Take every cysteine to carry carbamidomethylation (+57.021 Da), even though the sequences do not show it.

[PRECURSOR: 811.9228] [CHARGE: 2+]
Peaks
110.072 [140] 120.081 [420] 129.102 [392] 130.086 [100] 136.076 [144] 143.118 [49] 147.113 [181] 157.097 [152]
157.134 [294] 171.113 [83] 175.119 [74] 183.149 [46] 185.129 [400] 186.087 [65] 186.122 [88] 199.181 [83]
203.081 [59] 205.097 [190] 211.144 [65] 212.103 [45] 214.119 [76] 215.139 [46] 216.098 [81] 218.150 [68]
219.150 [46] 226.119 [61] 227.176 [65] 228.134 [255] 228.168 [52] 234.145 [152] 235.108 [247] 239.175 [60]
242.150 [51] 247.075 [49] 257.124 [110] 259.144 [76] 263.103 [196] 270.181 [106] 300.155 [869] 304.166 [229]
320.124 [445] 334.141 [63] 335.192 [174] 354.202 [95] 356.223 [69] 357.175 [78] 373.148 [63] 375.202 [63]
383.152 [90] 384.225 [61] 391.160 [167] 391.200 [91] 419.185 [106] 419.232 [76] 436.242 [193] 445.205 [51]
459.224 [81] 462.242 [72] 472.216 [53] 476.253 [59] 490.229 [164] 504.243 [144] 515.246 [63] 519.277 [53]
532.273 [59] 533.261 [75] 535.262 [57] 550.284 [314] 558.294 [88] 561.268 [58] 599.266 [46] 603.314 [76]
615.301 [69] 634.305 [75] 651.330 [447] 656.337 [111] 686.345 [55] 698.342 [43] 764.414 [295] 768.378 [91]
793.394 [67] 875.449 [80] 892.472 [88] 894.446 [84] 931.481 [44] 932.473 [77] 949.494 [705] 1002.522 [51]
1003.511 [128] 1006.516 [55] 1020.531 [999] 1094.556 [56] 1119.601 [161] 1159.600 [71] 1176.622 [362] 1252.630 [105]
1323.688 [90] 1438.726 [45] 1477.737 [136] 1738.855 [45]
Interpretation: LADFGVAGQLTNTTSK (almost certain)
PTMs: none | Chemical formula: C70H115N19O25 | Precursor mass error: -0.1 ppm | Intensity explained: 73% | Cleavages seen: 14 of 15 | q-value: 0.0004 | Order taken from the database: L1-A2
Annotation: 1020.531 y10 | 300.155 b3 | 949.494 y9 | 651.330 y6 | 320.124 int(DFG) | 120.081 imm(F) | 185.129 b2 | 129.102 y1-H2O | 1176.622 y12 | 550.284 y5 | 764.414 y7 | 157.134 a2 | 228.134 int(GVA) | 235.108 int(DF-CO) | 304.166 int(FGV) | 263.103 int(DF) | 436.242 y4 | 205.097 int(FG) | 147.113 y1 | 335.192 y3 | 391.160 int(ADFG) | 1119.601 y11 | 234.145 y2 | 157.097 int(GV) | 504.243 b5 | 1003.511 y10-NH3 | 656.337 b7-H2O | 257.124 int(AGQ) | 130.086 y1-NH3 | 1323.688 y13 | 892.472 y8 | 171.113 int(VA) | 216.098 int(TN) | 875.449 y8-NH3 | 932.473 y9-NH3 | 603.314 b6 | 533.261 y5-NH3 | 634.305 y6-NH3 | 1159.600 y12-NH3 | 186.087 int(GQ) | 334.141 int(ADF) | 375.202 int(FGVA) | 476.253 a5 | 532.273 y5-H2O | 242.150 int(QL) | 1002.522 y10-H2O | 143.118 int(VA-CO) | 215.139 int(LT) | 1438.726 y14 | 931.481 y9-H2O

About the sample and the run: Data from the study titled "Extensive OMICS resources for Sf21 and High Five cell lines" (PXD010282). The study covers Spodoptera frugiperda and Trichoplusia ni. Recorded for this sample: strain: Sf21; material: cells; extract: tryptic peptides, high pH reversed-phase prefractionated; method: MaxQuant Andromeda peak list, HCD FTMS. Enzyme used for proteolysis: trypsin. The software merged each recognised isotope cluster into one peak at charge 1.